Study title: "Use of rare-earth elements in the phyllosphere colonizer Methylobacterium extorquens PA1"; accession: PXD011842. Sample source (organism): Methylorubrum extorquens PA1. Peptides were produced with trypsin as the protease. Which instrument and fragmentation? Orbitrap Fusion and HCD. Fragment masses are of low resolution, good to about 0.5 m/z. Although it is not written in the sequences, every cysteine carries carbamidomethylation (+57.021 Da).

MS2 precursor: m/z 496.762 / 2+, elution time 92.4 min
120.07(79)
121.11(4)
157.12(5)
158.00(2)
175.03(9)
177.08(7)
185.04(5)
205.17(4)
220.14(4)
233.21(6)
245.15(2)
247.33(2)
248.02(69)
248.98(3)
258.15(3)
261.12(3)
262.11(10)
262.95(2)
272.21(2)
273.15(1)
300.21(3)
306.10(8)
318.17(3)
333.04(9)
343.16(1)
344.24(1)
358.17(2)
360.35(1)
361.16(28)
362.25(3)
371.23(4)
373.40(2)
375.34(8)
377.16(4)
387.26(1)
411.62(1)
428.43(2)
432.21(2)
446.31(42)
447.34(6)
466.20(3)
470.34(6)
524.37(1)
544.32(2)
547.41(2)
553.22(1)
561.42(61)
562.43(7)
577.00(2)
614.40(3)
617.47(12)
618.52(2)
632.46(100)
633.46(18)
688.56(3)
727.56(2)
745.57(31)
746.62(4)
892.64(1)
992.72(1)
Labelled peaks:
mz,ion
175.03,y1
262.11,y2
375.34,y3
446.31,y4
561.42,y5
632.46,y6
745.57,y7
248.02,b2
361.16,b3
157.12,y1-H2O
245.15,y2-NH3
614.40,y6-H2O
220.14,a2
333.04,a3
120.07,imm F
362.25,b3 isotope
447.34,y4 isotope
562.43,y5 isotope
633.46,y6 isotope
746.62,y7 isotope
Putative IDs:
- [Carbamyl]-GFLADALSR [very likely]
Modified residues: carbamylation on the N-terminus
Chemical formula: C43H69N13O14
Calculated monoisotopic mass: 991.5087 Da
Share of listed intensity explained: 81%
Order not fixed by the main ion series: G1-F2